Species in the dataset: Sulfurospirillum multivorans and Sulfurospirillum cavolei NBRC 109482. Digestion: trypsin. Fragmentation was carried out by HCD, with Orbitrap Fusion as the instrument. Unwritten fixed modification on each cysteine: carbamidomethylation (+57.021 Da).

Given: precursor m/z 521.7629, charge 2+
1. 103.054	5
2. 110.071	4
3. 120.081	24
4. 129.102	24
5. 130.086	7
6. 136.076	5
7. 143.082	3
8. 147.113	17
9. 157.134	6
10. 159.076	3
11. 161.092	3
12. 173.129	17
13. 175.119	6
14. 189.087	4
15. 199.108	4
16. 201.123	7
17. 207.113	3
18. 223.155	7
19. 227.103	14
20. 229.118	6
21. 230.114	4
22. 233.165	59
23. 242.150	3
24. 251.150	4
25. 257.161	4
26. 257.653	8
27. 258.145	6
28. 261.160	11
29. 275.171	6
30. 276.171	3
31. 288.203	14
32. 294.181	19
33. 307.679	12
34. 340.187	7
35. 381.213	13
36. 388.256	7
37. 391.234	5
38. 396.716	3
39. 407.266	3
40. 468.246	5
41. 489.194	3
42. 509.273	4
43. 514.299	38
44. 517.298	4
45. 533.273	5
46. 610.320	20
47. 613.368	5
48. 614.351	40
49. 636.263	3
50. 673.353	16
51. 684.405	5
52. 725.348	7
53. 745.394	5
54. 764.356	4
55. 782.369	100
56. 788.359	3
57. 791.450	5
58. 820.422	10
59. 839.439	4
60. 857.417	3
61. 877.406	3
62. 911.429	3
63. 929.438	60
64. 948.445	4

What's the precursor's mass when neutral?
From (m/z − 1.00728) × 2 we get 1041.511 Da.

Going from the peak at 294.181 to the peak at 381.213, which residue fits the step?
The observed gap, 87.032, agrees with the residue mass of serine (S), 87.032.

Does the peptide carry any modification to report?
No, nothing to report.

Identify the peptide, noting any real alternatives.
{"IFGDTQSFK": "99%"}

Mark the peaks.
[(147.11, "y1+"), (294.18, "y2+"), (381.21, "y3+"), (509.27, "y4+"), (610.32, "y5+"), (725.35, "y6+"), (782.37, "y7+"), (929.44, "y8+"), (261.16, "b2+"), (129.10, "y1-H2O+"), (130.09, "y1-NH3+"), (276.17, "y2-H2O+"), (764.36, "y7-H2O+"), (911.43, "y8-H2O+"), (233.17, "a2+"), (230.11, "internal TQ"), (120.08, "F immonium")]
Probably co-isolated: STVKQEFMPEIQK [z=3] - b2+ 189.09, y2+ 275.17, y3+ 388.26, y4+ 517.30, y5+ 614.35, b6+ 673.35, y6+ 745.39, b7+ 820.42